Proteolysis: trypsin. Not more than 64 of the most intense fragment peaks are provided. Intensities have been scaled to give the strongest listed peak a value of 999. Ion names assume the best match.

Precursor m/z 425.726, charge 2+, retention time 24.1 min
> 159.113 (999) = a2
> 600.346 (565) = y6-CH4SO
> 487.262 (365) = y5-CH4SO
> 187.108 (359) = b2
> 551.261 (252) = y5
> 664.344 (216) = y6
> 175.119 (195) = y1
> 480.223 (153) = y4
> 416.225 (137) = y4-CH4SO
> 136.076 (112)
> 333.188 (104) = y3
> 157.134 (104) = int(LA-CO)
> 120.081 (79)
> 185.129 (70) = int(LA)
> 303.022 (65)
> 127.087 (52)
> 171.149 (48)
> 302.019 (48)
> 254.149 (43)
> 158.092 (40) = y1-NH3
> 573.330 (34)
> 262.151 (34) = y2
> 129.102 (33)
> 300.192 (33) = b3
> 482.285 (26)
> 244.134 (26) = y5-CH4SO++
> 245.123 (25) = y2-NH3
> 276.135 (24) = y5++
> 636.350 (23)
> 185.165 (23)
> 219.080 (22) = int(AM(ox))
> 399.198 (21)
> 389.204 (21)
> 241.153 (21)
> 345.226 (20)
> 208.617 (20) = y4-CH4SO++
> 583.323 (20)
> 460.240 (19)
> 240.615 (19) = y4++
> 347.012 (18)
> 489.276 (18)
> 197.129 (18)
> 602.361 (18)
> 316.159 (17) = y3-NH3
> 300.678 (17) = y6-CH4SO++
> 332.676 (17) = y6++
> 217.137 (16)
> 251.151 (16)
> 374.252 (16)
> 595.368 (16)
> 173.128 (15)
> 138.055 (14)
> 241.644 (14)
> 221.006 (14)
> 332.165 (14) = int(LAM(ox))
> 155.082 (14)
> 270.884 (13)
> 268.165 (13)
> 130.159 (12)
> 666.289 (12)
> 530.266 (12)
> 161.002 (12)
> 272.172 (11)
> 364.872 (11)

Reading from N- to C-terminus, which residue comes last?
Arginine (R)

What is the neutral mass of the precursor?
849.437 Da = 2 × (m/z − 1.00728).

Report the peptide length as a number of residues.
The peptide has 8 residues.

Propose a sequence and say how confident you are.
  SVLAM(ox)ASR - high, 99%